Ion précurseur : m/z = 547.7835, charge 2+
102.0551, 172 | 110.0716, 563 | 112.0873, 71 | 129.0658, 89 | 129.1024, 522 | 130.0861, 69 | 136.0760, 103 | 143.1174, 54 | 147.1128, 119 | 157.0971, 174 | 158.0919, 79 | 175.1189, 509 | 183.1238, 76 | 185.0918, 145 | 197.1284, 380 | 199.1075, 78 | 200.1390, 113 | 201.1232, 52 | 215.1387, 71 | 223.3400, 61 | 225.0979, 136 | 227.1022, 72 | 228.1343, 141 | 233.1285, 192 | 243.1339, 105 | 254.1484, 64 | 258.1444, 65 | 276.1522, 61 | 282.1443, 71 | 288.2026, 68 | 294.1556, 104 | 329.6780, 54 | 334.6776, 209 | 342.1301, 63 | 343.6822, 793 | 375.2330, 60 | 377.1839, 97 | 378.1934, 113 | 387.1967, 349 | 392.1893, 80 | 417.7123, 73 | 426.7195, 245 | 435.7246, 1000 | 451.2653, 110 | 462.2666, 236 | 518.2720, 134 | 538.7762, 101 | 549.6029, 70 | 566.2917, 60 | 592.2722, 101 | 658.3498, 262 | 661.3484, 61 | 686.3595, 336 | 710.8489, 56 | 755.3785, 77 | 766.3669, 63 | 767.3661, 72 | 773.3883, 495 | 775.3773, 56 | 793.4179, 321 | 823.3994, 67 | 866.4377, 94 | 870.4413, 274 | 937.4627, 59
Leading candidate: (pyro)-QIPSHSSSIR
Confidence: 99%
Other possibilities: -
Molecular formula: C46H75N15O16
Precursor mass error: +0.8 ppm
Share of listed intensity explained: 60%
Bonds covered: 7 of 9
From protein: Collagen alpha-1(XIV) chain (COL14A1, Q05707)
Protein's organism: Homo sapiens
Measured neutral mass: 1093.552 Da
Stretches of unproven order: Q1-I2, H5-S6
Assignments:
102.0551, 172 [?] | 110.0716, 563 [H immonium] | 112.0873, 71 [R-NH3 immonium] | 129.0658, 89 [?] | 129.1024, 522 [?] | 130.0861, 69 [?] | 136.0760, 103 [?] | 143.1174, 54 [?] | 147.1128, 119 [?] | 157.0971, 174 [PS-CO internal] | 158.0919, 79 [y1-NH3] | 175.1189, 509 [y1] | 183.1238, 76 [?] | 185.0918, 145 [PS internal] | 197.1284, 380 [a2] | 199.1075, 78 [?] | 200.1390, 113 [?] | 201.1232, 52 [SI internal] | 215.1387, 71 [?] | 223.3400, 61 [?] | 225.0979, 136 [SH internal] | 227.1022, 72 [?] | 228.1343, 141 [?] | 233.1285, 192 [?] | 243.1339, 105 [?] | 254.1484, 64 [?] | 258.1444, 65 [?] | 276.1522, 61 [?] | 282.1443, 71 [?] | 288.2026, 68 [y2] | 294.1556, 104 [?] | 329.6780, 54 [?] | 334.6776, 209 [y6-H2O++] | 342.1301, 63 [?] | 343.6822, 793 [y6++] | 375.2330, 60 [y3] | 377.1839, 97 [?] | 378.1934, 113 [y7-H2O++] | 387.1967, 349 [y7++] | 392.1893, 80 [?] | 417.7123, 73 [?] | 426.7195, 245 [y8-H2O++] | 435.7246, 1000 [y8++] | 451.2653, 110 [?] | 462.2666, 236 [y4] | 518.2720, 134 [?] | 538.7762, 101 [p-H2O++] | 549.6029, 70 [?] | 566.2917, 60 [?] | 592.2722, 101 [?] | 658.3498, 262 [?] | 661.3484, 61 [?] | 686.3595, 336 [y6] | 710.8489, 56 [?] | 755.3785, 77 [y7-H2O] | 766.3669, 63 [?] | 767.3661, 72 [?] | 773.3883, 495 [y7] | 775.3773, 56 [?] | 793.4179, 321 [?] | 823.3994, 67 [?] | 866.4377, 94 [?] | 870.4413, 274 [y8] | 937.4627, 59 [?]

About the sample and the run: Biological source: Homo sapiens. Experimental condition: material: liver tissue; method: LC-MS/MS, Q Exactive HF. Peptide fragmentation: HCD.